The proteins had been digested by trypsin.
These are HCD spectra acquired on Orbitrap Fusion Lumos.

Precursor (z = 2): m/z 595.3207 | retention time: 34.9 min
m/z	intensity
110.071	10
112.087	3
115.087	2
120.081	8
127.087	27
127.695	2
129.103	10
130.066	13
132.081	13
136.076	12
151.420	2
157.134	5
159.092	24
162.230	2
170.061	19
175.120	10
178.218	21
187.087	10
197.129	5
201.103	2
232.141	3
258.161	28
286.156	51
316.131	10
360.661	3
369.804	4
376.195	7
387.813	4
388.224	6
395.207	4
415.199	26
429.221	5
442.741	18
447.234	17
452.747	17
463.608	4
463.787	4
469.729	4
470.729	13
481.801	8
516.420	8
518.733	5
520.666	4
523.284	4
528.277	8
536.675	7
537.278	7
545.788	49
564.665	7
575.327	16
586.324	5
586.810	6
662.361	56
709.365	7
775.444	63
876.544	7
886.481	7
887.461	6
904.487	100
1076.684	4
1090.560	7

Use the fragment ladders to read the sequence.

Precursor m/z 595.3207, charge 2+, neutral mass 1188.627 Da.

Take water plus a proton (19.018) as the start and read the y series from the C-terminus:
y1 175.120: +156.102 = R
y3 376.195: +201.075 = possibly N + S
y4 447.234: +71.039 = A
y5 575.327: +128.093 = K
y6 662.361: +87.034 = S
y7 775.444: +113.083 = L/I
y8 904.487: +129.043 = E
y9 1090.560: +186.073 = W
Last y ion to whole peptide (MH+): 99.07 = V

b series | from N-terminus | start H+ (1.007):
b2 286.156: +285.149 = possibly E + R, or V + W
b3 415.199: +129.043 = E
b4 528.277: +113.078 = L/I

From these steps alone: VWELSKA[201.075 Da]R. Any L could be I.

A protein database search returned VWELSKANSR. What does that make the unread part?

Gap 201.075 -> NS (201.075)
Calculated mass 1188.625 Da; observed 1188.627 Da.

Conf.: confident
Ions assigned: immonium R-NH3 at 112.087; immonium W at 159.092; y1 at 175.120; a2 at 258.161; b2 at 286.156; WE internal at 316.131; y3 at 376.195; y7++ at 388.224; b3 at 415.199; y4-H2O at 429.221; y4 at 447.234; y8++ at 452.747; b4 at 528.277; y9-NH3++ at 537.278; y9++ at 545.788; y5 at 575.327; precursor-NH3++ at 586.810; y6 at 662.361; y7 at 775.444; y8-H2O at 886.481; y8-NH3 at 887.461; y8 at 904.487; y9 at 1090.560